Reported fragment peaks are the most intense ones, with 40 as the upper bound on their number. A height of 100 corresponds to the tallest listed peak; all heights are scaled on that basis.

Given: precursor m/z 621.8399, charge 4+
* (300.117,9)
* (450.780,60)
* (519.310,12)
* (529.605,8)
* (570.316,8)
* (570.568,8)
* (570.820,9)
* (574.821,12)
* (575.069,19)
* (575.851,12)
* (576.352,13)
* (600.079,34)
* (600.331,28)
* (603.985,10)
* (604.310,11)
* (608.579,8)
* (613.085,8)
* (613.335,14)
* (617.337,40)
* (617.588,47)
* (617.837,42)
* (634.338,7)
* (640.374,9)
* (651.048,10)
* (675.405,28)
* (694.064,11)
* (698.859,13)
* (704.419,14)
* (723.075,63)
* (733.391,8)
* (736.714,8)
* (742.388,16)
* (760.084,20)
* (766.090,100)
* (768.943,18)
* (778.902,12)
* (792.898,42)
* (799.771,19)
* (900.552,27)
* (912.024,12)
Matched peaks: 675.41 [y6]; 900.55 [y8 +PK]; 450.78 [y8 2+]; 519.31 [y9 2+ +H]; 575.85 [y10 2+ +L]; 640.37 [y11 2+ +E]; 704.42 [y12 2+ +K]; 768.94 [y13 2+ +E]; 912.02 [y16 2+ +SAK]; 651.05 [y17 3+ +K]; 694.06 [y18 3+ +E]; 723.08 [y19 3+ +S]; 766.09 [y20 3+ +E]; 574.82 [y20 4+]; 799.77 [y21 3+ +T]; 600.08 [y21 4+]; 792.90 [b14 2+]; 603.99 [b16 3+ +PK]; 742.39 [b20 3+]; 300.12 [b3-H2O]; 617.34 [precursor-H2O 4+]; 617.59 [precursor-NH3 4+]; 575.07 [y20 4+ M+1]; 576.35 [y10 2+ M+1]; 600.33 [y21 4+ M+1]; 617.84 [precursor-NH3 4+ M+1]
Interpretation: STESEKSAKEKELHPKTQSVLK
Confidence: high, 99%
Calculated monoisotopic mass: 2483.3231 Da
Error: +3.0 ppm
Bonds covered: 14 of 21
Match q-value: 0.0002
From protein: NADH dehydrogenase [ubiquinone] flavoprotein 3, mitochondrial (Ndufv3, Q8BK30)
Position in protein: 36-57
Species: Mus musculus
Precursor neutral mass: 2483.330 Da

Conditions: Derived from Mus musculus. No enzymatic digestion preceded the measurement of these peptides. MS/MS acquired on timsTOF HT.